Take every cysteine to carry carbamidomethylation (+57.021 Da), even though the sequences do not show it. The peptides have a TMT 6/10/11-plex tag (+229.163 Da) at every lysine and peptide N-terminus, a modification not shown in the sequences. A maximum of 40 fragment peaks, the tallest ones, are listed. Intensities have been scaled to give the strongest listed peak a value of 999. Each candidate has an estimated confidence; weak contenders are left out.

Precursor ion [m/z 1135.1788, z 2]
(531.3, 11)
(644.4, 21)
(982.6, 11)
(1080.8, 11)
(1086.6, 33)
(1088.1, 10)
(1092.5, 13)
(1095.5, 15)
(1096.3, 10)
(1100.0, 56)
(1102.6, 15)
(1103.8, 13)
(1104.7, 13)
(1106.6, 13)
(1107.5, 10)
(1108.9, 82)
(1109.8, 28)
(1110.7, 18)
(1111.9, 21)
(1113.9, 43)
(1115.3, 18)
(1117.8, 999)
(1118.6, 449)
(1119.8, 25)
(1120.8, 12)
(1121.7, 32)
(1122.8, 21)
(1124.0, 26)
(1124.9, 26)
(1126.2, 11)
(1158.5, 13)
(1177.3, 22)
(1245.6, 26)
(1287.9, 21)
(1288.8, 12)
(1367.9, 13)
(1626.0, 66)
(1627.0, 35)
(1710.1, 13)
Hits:
  ISTLPQLNSALVQDLAK | 90%
PTMs: only the fixed ones
Molecular formula: C96[13C]8H179N23[15N]2O30
Theoretical neutral mass: 2268.3459 Da
Error: -1.2 ppm
Bonds covered: 4 of 16
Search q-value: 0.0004
Observed mass: 2268.343 Da
Residues the ladder does not order: I1-L4, P5-L7, N8-S9, A10-L11, V12-K17
Explained peaks: 1626.0 [y13], 1627.0 [y13 isotope], 1086.6 [y8], 1287.9 [y10], 1367.9 [b11], 1288.8 [y10 isotope]

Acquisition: Origin (species): Homo sapiens. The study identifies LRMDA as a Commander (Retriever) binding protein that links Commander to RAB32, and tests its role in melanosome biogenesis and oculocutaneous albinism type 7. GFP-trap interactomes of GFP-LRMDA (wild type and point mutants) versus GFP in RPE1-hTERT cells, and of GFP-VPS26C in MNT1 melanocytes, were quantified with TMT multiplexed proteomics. Conditions of this sample: material: GFP-trap pulldown from cultured cells; treatment: GFP-trap pull-down; method: TMT 10plex, high-pH fractionated, SPS-MS3, Proteome Discoverer result file. Proteins were subjected to digestion with trypsin. Precursor fragmentation: CID. The fragment scans are low resolution (about ±0.5 m/z).